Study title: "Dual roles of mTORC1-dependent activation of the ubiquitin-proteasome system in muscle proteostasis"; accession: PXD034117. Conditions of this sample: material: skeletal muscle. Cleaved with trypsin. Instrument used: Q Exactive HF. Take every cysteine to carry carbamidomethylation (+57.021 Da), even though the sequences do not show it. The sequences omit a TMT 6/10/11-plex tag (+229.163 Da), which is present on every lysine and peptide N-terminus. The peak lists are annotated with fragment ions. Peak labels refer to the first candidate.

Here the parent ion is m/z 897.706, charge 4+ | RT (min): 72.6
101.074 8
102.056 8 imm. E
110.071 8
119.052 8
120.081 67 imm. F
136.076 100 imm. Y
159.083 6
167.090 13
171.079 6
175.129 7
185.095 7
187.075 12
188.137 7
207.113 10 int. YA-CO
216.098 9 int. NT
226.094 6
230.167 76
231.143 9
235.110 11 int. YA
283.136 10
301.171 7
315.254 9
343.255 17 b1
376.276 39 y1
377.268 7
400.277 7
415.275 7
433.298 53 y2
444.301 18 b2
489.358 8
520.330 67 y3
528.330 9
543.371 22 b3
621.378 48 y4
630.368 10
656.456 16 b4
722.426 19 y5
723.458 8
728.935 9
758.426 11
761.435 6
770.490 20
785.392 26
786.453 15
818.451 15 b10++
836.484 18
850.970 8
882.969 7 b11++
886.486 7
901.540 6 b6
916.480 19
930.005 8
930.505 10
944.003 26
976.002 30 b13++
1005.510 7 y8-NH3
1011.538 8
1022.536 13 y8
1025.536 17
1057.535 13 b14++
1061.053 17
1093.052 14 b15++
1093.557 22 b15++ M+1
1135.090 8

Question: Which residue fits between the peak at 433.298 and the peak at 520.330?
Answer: The gap amounts to 87.032; the matching residue is serine (S) at residue mass 87.032.

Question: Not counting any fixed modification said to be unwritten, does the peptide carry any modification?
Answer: Yes, modified as follows: oxidation on M7.

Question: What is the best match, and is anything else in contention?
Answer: {"LTVLNMM(+15.99)KDDEGEYAFYAGENTTSGK": "90%", "LTVLNM(+15.99)MKDDEGEYAFYAGENTTSGK": "10%"}
The fragments leave the site open.

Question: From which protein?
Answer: Titin (Ttn, A2ASS6), residues 2595 to 2620.

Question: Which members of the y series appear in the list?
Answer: y1, y2, y3, y4, y5 and y8.